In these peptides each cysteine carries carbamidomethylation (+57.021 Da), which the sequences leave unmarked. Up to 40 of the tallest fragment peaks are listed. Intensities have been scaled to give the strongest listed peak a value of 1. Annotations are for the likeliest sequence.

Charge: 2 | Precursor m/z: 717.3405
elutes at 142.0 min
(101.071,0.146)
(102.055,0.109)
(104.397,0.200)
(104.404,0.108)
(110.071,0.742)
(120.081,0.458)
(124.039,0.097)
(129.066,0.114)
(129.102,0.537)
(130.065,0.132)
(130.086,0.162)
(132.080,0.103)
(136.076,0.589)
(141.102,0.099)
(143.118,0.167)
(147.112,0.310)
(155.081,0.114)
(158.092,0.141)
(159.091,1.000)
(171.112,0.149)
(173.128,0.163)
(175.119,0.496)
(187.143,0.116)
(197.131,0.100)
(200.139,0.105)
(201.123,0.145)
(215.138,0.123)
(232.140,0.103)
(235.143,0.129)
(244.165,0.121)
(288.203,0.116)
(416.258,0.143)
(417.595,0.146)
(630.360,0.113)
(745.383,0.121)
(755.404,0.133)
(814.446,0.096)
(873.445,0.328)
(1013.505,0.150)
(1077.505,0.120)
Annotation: 143.118 is a2; 158.092 is y1-NH3; 159.091 is imm. W; 171.112 is b2; 175.119 is y1; 288.203 is y2; 416.258 is y4; 630.360 is y6; 745.383 is y7; 873.445 is y9; 1013.505 is y11-CH4SO; 1077.505 is y11
Possible sequences: {"VAWGM(ox)GADDVGALR": "90%"}
PTMs: oxidation on M5; Monoisotopic mass: 1432.6769 Da; Precursor mass error: -7.3 ppm; Bond coverage: 8 of 13; Organism: Bordetella bronchiseptica; Observed mass: 1432.666 Da; Residues the ladder does not order: V1-A2, G4-M5, G6-A7, D9-V10, G11-A12

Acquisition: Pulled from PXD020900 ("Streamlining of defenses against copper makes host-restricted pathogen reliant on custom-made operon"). Source species: Bordetella bronchiseptica. The study examines how Bordetella species cope with copper excess. Bacteria grown in Stainer-Scholte medium with or without 2 mM CuSO4 were analysed by shotgun proteomics of soluble and insoluble fractions to find copper-induced proteins. Experimental condition: material: cells; medium: Stainer-Scholte medium. The proteins had been digested by trypsin. Instrument | Q Exactive.